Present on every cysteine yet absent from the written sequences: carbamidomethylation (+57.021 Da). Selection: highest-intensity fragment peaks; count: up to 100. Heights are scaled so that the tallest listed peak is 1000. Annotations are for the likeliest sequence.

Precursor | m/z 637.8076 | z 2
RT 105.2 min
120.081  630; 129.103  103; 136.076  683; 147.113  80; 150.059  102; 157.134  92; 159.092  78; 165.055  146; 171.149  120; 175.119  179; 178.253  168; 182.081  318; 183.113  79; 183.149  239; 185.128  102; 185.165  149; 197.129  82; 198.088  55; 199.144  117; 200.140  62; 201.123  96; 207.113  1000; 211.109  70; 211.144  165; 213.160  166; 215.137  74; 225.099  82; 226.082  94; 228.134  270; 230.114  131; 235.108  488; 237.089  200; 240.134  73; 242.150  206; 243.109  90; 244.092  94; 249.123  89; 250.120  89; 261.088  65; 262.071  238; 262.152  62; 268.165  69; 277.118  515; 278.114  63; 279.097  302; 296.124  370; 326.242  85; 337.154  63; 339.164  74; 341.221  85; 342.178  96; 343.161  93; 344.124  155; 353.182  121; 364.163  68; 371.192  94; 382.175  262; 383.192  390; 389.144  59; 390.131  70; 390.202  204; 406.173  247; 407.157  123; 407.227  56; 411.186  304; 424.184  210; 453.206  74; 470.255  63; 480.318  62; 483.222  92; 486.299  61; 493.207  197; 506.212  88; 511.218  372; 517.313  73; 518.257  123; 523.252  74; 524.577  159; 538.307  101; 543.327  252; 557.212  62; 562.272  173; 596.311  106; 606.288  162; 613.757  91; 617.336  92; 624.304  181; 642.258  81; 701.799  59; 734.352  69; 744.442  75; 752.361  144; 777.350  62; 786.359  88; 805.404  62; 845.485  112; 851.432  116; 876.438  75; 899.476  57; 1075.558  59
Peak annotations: 182.081 is y1 | 296.124 is y2 | 424.184 is y3 | 523.252 is y4 | 235.108 is b2 | 382.175 is b3 | 511.218 is b4 | 624.304 is b5 | 752.361 is b6 | 851.432 is b7 | 278.114 is y2-H2O | 279.097 is y2-NH3 | 406.173 is y3-H2O | 407.157 is y3-NH3 | 364.163 is b3-H2O | 493.207 is b4-H2O | 606.288 is b5-H2O | 734.352 is b6-H2O | 207.113 is a2 | 483.222 is a4 | 596.311 is a5 | 341.221 is int. LQV | 342.178 is int. VQN | 353.182 is int. ELQ-H2O | 371.192 is int. ELQ | 390.202 is int. FEL | 518.257 is int. FELQ | 120.081 is Imm-F | 136.076 is Imm-Y
Putative IDs:
1) SFFELQVQNY (confidence 0.99)
Mods: none | Precursor mass error: +2.2 ppm | Intensity explained: 46% | Backbone bonds with an ion: 8 of 9 | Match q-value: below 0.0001 | Neutral mass: 1273.601 Da

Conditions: The sample derives from Moorella thermoacetica ATCC 39073. Conditions of this sample: strain: ATCC 39073. Cleaved with trypsin. Precursors were fragmented using HCD; instrument: Orbitrap Fusion Lumos.